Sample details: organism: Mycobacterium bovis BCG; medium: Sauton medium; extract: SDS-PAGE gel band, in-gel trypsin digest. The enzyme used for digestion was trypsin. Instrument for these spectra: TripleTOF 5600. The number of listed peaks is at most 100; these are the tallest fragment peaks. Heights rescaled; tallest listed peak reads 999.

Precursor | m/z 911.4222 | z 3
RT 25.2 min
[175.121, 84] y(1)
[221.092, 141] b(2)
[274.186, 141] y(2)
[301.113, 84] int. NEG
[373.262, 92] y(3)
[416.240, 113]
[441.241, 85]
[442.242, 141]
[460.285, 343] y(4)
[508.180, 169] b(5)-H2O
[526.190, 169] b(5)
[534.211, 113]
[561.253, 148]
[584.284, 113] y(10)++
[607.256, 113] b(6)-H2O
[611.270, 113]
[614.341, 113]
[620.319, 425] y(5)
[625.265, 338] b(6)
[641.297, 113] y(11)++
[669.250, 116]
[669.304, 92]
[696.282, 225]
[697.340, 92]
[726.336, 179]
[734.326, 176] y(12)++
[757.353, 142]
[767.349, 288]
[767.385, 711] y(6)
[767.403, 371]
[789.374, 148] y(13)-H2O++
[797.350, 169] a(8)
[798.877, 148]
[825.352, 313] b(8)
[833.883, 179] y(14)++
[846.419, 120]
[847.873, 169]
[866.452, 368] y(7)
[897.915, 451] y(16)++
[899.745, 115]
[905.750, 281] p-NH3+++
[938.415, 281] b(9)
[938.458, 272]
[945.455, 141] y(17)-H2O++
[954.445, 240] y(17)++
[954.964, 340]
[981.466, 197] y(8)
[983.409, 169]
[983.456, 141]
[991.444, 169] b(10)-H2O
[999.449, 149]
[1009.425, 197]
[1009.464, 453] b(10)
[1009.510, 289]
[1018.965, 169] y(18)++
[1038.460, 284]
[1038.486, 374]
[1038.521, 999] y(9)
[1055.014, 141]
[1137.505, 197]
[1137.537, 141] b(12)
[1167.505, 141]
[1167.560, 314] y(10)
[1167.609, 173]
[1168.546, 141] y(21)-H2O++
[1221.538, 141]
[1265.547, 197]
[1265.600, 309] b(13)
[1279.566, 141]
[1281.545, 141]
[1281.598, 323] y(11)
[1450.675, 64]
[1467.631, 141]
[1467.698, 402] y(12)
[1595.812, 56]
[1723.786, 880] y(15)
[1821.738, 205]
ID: GYASM(ox)VAELAGAQWNEGDVFC(cam)SVVR (very strong, 99%)
Precursor error: +2.8 ppm
Matched intensity: 60%
Backbone bonds with an ion: 21 of 24
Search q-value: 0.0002
Observed mass: 2731.245 Da
Residues whose order the peaks leave open: G1-Y2, A3-M5